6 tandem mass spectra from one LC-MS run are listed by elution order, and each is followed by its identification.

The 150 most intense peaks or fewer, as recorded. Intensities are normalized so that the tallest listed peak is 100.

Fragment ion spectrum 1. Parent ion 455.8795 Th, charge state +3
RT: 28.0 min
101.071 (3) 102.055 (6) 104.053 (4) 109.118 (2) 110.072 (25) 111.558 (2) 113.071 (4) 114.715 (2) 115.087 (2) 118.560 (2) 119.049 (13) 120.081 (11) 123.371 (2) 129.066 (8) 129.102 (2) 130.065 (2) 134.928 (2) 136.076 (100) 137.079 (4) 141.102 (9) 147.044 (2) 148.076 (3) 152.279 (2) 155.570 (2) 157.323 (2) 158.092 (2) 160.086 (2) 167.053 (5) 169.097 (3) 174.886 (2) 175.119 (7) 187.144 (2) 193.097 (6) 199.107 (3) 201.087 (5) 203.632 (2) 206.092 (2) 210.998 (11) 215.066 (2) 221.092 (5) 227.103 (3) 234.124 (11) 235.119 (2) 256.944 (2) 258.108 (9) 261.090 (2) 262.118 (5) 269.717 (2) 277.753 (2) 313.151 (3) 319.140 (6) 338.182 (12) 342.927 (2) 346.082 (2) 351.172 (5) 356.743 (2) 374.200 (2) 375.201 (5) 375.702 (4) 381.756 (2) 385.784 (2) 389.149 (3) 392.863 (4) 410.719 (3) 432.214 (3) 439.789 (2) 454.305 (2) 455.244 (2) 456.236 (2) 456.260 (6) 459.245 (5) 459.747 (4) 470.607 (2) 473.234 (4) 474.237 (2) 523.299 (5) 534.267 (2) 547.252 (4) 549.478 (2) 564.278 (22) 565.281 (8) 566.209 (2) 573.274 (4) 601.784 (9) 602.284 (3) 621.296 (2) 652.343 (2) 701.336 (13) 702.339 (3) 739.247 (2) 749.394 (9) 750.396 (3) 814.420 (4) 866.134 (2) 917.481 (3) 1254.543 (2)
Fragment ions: 175.119 (y(1) +R), 338.182 (y(2) +Y), 564.278 (y(4) +PE), 701.336 (y(5) +H), 351.172 (y(5)^2), 814.420 (y(6) +I), 473.234 (y(7)^2 +M), 573.274 (y(9)^2 +AE), 601.784 (y(10)^2 +G), 221.092 (b(2) +YG), 158.092 (y(1)-NH3), 547.252 (y(4)-NH3), 193.097 (a(2)), 101.071 (int(GA-CO)), 129.066 (int(GA)), 199.107 (int(PE-CO)), 201.087 (int(AE)), 227.103 (int(PE)), 235.119 (int(HP)), 258.108 (int(GAE)), 261.090 (int(EM)), 389.149 (int(GAEM)), 102.055 (imm. E), 104.053 (imm. M), 110.072 (imm. H), 136.076 (imm. Y), 137.079 (imm. Y iso1), 565.281 (y(4) iso1), 602.284 (y(10)^2 iso1), 702.339 (y(5) iso1)
Putative peptide: YGAEMIHPEYR
Probability correct: 0.99
Not ruled out: none in contention
Formula: C61H88N16O18S
Calculated monoisotopic mass: 1364.6183 Da
Mass error: -1.2 ppm
Likely interfering peptide: NFGMPAPEGYRK/3 at m/z 456.22, with 262.118 (b(2)), 319.140 (b(3)), 523.299 (y(4)), 652.343 (y(5)), 749.394 (y(6)), 917.481 (y(8))

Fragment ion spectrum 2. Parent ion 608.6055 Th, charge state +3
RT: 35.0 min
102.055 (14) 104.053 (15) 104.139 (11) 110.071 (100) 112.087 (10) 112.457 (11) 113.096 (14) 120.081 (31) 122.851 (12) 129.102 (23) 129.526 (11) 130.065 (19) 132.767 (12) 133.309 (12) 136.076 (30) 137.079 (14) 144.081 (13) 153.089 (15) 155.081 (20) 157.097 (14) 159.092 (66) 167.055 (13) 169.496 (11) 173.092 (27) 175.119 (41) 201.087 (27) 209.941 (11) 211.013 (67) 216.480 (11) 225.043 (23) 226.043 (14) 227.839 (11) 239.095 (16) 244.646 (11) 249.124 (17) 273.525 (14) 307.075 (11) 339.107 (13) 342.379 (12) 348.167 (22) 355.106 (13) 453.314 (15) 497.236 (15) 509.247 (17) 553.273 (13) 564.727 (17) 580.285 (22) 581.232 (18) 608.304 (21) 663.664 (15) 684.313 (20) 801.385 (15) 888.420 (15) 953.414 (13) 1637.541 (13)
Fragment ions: 175.119 (y(1) +R), 553.273 (y(4) +QSY), 684.313 (y(5) +M), 201.087 (b(2) +EA), 581.232 (b(5) +HNE), 497.236 (b(9)^2), 953.414 (y(8)-CH4SO), 102.055 (a(1)), 173.092 (a(2)), 104.053 (imm. M), 110.071 (imm. H), 112.087 (imm. R-NH3), 136.076 (imm. Y)
Putative peptide: EAHNELLDAM[Oxidation]MQSYR
Probability correct: 0.90
Not ruled out: none in contention
Formula: C75H118N22O27S2
Calculated monoisotopic mass: 1822.7978 Da
Mass error: -1.7 ppm

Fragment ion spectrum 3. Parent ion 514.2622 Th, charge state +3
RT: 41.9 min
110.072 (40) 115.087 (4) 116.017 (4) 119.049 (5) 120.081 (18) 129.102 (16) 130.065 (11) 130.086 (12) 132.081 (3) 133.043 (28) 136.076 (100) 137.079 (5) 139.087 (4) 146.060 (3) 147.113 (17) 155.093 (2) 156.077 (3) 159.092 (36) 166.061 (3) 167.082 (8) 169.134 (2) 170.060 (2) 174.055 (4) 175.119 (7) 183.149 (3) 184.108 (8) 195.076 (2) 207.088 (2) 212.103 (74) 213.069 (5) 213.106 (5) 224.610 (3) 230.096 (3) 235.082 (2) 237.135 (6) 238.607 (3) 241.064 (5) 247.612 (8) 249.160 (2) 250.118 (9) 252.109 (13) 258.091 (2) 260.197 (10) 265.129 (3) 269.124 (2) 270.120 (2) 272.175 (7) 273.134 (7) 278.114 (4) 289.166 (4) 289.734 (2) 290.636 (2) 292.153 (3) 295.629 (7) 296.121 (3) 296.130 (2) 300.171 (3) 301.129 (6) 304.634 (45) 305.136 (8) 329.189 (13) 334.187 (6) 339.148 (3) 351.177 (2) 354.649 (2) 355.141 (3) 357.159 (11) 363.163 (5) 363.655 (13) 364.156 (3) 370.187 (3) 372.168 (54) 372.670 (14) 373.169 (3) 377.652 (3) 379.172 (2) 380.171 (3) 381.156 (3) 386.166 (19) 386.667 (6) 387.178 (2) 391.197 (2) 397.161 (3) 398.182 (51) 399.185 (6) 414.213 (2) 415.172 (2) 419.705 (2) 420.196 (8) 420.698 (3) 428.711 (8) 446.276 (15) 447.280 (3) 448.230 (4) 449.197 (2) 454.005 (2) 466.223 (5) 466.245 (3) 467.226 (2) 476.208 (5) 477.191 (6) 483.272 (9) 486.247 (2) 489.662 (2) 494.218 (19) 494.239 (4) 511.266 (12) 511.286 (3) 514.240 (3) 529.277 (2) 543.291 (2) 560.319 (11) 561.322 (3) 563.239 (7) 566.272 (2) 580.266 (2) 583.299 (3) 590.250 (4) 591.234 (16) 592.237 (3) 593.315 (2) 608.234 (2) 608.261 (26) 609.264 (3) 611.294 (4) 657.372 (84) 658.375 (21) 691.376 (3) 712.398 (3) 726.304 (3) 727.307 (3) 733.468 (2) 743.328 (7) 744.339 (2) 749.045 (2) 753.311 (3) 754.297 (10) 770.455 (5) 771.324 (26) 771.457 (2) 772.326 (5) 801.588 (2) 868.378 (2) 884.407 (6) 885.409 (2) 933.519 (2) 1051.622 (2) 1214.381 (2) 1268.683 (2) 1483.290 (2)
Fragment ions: 147.113 (y(1) +K), 260.197 (y(2) +L), 446.276 (y(3) +W), 560.319 (y(4) +N), 657.372 (y(5) +P), 329.189 (y(5)^2), 770.455 (y(6) +I), 933.519 (y(7) +Y), 258.091 (b(2) +C[Carbamidomethyl]P), 357.159 (b(3) +V), 494.218 (b(4) +H), 247.612 (b(4)^2), 608.261 (b(5) +N), 304.634 (b(5)^2), 771.324 (b(6) +Y), 386.166 (b(6)^2), 884.407 (b(7) +I), 129.102 (y(1)-H2O), 130.086 (y(1)-NH3), 543.291 (y(4)-NH3), 339.148 (b(3)-H2O), 476.208 (b(4)-H2O), 238.607 (b(4)-H2O^2), 590.250 (b(5)-H2O), 591.234 (b(5)-NH3), 295.629 (b(5)-H2O^2), 296.121 (b(5)-NH3^2), 753.311 (b(6)-H2O), 754.297 (b(6)-NH3), 377.652 (b(6)-NH3^2), 133.043 (a(1)), 230.096 (a(2)), 466.223 (a(4)), 580.266 (a(5)), 743.328 (a(6)), 184.108 (int(PN-CO)), 212.103 (int(PN)), 237.135 (int(VH)), 250.118 (int(NY-CO)), 252.109 (int(HN)), 272.175 (int(WL-CO)), 273.134 (int(NW-CO)), 278.114 (int(NY)), 300.171 (int(WL)), 301.129 (int(NW)), 334.187 (int(PVH)), 351.177 (int(VHN)), 391.197 (int(NYI)), 398.182 (int(PNW)), 414.213 (int(NWL)), 415.172 (int(HNY)), 448.230 (int(PVHN)), 511.266 (int(IPNW)), 514.240 (int(VHNY)), 611.294 (int(PVHNY)), 110.072 (imm. H), 136.076 (imm. Y), 159.092 (imm. W), 137.079 (imm. Y iso1), 213.106 (int(PN) iso1), 296.130 (b(5)-H2O^2 iso1), 305.136 (b(5)^2 iso1), 386.667 (b(6)^2 iso1), 399.185 (int(PNW) iso1), 447.280 (y(3) iso1), 467.226 (a(4) iso1), 561.322 (y(4) iso1), 592.237 (b(5)-NH3 iso1), 609.264 (b(5) iso1), 658.375 (y(5) iso1), 771.457 (y(6) iso1), 772.326 (b(6) iso1), 885.409 (b(7) iso1)
Putative peptide: C[Carbamidomethyl]PVHNYIPNWLK
Probability correct: 0.99
Not ruled out: none in contention
Formula: C72H105N19O17S
Calculated monoisotopic mass: 1539.7657 Da
Mass error: -0.6 ppm

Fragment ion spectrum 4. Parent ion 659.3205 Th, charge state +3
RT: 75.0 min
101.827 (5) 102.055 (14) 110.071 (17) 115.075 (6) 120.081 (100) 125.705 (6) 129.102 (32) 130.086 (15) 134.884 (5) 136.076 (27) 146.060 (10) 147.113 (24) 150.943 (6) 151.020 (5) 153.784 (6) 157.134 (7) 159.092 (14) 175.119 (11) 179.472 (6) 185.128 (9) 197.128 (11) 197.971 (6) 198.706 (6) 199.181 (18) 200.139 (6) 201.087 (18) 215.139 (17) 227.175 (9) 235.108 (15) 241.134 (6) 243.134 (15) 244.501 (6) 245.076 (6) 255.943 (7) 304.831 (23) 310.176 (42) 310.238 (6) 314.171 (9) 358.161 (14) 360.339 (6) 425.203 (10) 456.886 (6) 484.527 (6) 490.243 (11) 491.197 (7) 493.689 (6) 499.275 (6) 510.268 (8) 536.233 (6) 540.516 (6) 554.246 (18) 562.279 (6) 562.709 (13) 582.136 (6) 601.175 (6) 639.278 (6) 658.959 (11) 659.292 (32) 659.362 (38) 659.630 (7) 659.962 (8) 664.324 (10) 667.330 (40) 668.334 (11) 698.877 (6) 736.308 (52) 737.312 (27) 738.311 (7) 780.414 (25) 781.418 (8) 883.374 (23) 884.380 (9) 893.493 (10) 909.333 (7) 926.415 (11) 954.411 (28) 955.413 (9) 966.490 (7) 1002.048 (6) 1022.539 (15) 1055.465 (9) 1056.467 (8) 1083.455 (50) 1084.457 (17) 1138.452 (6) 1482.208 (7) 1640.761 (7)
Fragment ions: 147.113 (y(1) +K), 310.176 (y(2) +Y), 425.203 (y(3) +D), 554.246 (y(4) +E), 667.330 (y(5) +L), 780.414 (y(6) +L), 893.493 (y(7) +L), 1022.539 (y(8) +E), 490.243 (b(4)), 736.308 (b(6) +MD), 883.374 (b(7) +F), 954.411 (b(8) +A), 1083.455 (b(9) +E), 129.102 (y(1)-H2O), 130.086 (y(1)-NH3), 536.233 (y(4)-H2O), 926.415 (a(8)), 1055.465 (a(9)), 199.181 (int(LL-CO)), 201.087 (int(AE)), 215.139 (int(EL-CO)), 227.175 (int(LL)), 243.134 (int(EL)), 245.076 (int(ED)), 314.171 (int(AEL)), 358.161 (int(LED)), 102.055 (imm. E), 120.081 (imm. F), 136.076 (imm. Y), 668.334 (y(5) iso1), 737.312 (b(6) iso1), 738.311 (b(6) iso2), 781.418 (y(6) iso1), 884.380 (b(7) iso1), 955.413 (b(8) iso1), 1056.467 (a(9) iso1), 1084.457 (b(9) iso1)
Putative peptide: RGFEMDFAELLLEDYK
Probability correct: 0.99
Not ruled out: none in contention
Formula: C90H134N20O28S
Calculated monoisotopic mass: 1974.9397 Da
Mass error: -0.0 ppm

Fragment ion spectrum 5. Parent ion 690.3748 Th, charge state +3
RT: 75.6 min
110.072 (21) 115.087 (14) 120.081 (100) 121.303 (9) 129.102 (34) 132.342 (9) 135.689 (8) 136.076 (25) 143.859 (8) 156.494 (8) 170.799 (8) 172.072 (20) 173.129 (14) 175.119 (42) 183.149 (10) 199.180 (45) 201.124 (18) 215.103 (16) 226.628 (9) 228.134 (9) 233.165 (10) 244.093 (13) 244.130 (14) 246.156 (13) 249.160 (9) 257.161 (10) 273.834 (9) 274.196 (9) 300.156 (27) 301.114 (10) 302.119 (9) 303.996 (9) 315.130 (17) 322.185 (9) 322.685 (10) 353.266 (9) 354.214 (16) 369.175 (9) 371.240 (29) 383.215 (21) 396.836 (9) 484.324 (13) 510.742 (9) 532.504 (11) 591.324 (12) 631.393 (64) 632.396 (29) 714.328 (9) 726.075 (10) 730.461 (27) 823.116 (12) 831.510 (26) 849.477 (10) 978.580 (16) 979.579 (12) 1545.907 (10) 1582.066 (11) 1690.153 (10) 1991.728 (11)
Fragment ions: 175.119 (y(1) +R), 371.240 (y(3) +PV), 484.324 (y(4) +L), 631.393 (y(5) +F), 730.461 (y(6) +V), 831.510 (y(7) +T), 978.580 (y(8) +F), 300.156 (b(3) +ADL), 257.161 (y(2)-NH3), 354.214 (y(3)-NH3), 173.129 (int(TV-CO)), 201.124 (int(TV)), 244.130 (int(DK)), 120.081 (imm. F), 136.076 (imm. Y), 632.396 (y(5) iso1), 979.579 (y(8) iso1)
Putative peptide: ADLYDKVSQAFTVFLPVR
Probability correct: 0.90
Not ruled out: none in contention
Formula: C97H149N23O27
Calculated monoisotopic mass: 2068.0993 Da
Mass error: +1.6 ppm

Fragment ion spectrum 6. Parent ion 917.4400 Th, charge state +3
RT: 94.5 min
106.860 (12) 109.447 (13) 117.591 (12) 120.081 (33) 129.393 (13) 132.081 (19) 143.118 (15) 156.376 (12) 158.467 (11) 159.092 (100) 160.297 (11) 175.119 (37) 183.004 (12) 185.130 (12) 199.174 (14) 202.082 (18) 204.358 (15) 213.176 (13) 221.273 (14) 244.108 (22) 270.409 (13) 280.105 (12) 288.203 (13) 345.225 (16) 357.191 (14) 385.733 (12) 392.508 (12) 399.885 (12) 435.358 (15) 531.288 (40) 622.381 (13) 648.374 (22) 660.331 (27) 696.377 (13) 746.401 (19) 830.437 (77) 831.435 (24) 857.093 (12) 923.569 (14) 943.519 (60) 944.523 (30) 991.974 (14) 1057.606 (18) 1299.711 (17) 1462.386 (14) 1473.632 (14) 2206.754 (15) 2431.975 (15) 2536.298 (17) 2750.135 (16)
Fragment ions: 175.119 (y(1) +R), 288.203 (y(2) +I), 345.225 (y(3) +G), 531.288 (y(5) +GE), 660.331 (y(6) +E), 830.437 (y(8) +GL), 943.519 (y(9) +L), 1299.711 (y(12) +GWL), 202.082 (b(2) +SN), 185.130 (int(AI)), 244.108 (int(GW)), 357.191 (int(IGW)), 120.081 (imm. F), 159.092 (imm. W), 831.435 (y(8) iso1), 944.523 (y(9) iso1)
Putative peptide: SNASC[Carbamidomethyl]EVEFQDAIGWLLGLEGEGIR
Probability correct: 0.90
Not ruled out: none in contention
Formula: C119H184N32O41S
Calculated monoisotopic mass: 2749.3017 Da
Mass error: -1.3 ppm

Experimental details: Sampled organism(s): Escherichia coli. Conditions of this sample: strain: K-12 BW25113; material: cell lysate (soluble high molecular weight proteome); treatment: crosslinked with disuccinimidyl suberate; extract: SEC fractions pooled, SCX and hSAX fractionation; fraction: SCX 18, hSAX 10. Proteins were digested with trypsin. MS used: Q Exactive.